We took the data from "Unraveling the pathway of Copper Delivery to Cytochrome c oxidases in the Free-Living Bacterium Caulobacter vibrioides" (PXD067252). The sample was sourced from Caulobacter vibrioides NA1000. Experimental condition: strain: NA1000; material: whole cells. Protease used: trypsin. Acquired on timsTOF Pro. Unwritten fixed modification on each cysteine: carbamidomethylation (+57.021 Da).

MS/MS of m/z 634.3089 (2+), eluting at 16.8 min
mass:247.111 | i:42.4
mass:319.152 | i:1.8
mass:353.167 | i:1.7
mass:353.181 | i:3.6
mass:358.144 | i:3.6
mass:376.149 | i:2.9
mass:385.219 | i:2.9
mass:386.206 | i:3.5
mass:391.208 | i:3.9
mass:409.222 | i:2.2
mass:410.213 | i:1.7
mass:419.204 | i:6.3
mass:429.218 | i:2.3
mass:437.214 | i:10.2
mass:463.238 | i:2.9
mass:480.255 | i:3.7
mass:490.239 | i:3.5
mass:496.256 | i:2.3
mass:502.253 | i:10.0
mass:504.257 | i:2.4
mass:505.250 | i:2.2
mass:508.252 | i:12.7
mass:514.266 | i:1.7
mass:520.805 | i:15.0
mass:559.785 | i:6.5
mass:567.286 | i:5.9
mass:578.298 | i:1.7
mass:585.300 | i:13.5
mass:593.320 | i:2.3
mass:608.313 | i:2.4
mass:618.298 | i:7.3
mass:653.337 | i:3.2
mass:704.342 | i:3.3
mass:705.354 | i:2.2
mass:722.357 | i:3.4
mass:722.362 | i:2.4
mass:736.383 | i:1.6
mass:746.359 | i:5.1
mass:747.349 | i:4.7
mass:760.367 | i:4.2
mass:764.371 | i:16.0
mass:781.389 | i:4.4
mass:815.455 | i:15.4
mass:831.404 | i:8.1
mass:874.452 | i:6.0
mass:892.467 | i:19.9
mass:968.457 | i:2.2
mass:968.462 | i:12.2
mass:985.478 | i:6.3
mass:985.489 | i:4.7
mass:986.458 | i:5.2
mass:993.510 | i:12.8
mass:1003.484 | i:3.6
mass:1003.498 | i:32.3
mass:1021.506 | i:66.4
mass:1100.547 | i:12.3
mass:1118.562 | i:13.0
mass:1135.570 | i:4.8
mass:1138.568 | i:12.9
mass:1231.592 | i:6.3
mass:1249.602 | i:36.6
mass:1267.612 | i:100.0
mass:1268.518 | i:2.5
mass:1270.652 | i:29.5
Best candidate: EGIHAQQKEPM (confidence 0.99)
Modified residues: none; Formula: C53H86N16O18S; Monoisotopic mass: 1266.6027 Da; Error: +0.5 ppm; Backbone bonds with an ion: 8 of 10; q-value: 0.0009; Protein: Alpha-S1-casein (CSN1S1, P02662); Position in protein: 140-150; Species: Bos taurus; Cleavage: one end was not made by the enzyme; Order taken from the database: G2-I3
Ions assigned: 247.111 = y2 | 358.144 = y3-H2O | 376.149 = y3 | 385.219 = QQK internal | 386.206 = QKE internal | 409.222 = a4 | 419.204 = b4-H2O | 437.214 = b4 | 480.255 = a5 | 490.239 = b5-H2O | 502.253 = b9-H2O(2+) | 508.252 = b5 | 514.266 = QQKE internal | 559.785 = b10(2+) | 618.298 = b6-H2O | 746.359 = b7-H2O | 747.349 = b7-NH3 | 760.367 = y6 | 764.371 = b7 | 831.404 = y7 | 874.452 = b8-H2O | 892.467 = b8 | 968.462 = y8 | 993.510 = a9 | 1003.498 = b9-H2O | 1021.506 = b9 | 1100.547 = b10-H2O | 1118.562 = b10 | 1138.568 = y10 | 1267.612 = precursor